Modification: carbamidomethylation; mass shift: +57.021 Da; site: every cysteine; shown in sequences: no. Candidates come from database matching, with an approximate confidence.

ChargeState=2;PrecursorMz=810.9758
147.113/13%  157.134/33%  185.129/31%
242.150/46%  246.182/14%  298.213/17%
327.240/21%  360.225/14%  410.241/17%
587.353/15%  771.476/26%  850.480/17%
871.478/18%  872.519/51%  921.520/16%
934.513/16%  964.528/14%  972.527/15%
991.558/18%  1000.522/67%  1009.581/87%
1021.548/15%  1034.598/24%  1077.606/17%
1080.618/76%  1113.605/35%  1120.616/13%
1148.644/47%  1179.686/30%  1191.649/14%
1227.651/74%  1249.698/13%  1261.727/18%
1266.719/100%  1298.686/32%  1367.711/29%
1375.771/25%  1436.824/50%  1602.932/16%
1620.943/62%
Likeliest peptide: AIGISVAHTALNLNVK (99%)
Mods: none | Elemental formula: C72H125N21O21 | Calculated monoisotopic mass: 1619.9359 Da | Precursor error: +0.7 ppm | Matched intensity: 64% | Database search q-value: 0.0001 | Protein match: Pyruvate kinase (pyk, Q99TG5) | Specificity: one end was not made by the enzyme | Residues whose order the peaks leave open: A1-I2
Annotated peaks: 147.113 y1; 157.134 a2; 185.129 b2; 242.150 b3; 246.182 y2; 360.225 y3; 587.353 y5; 771.476 y7; 850.480 b9; 872.519 y8; 921.520 b10; 1009.581 y9; 1034.598 b11; 1080.618 y10; 1148.644 b12; 1179.686 y11; 1249.698 y12-NH3; 1261.727 b13; 1266.719 y12; 1375.771 b14; 1436.824 y14; 1620.943 precursor

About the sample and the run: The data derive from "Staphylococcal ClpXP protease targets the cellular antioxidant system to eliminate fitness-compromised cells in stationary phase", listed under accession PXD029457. Sample: Staphylococcus aureus. Proteins were cut into peptides with trypsin. The data come from Orbitrap Fusion Lumos.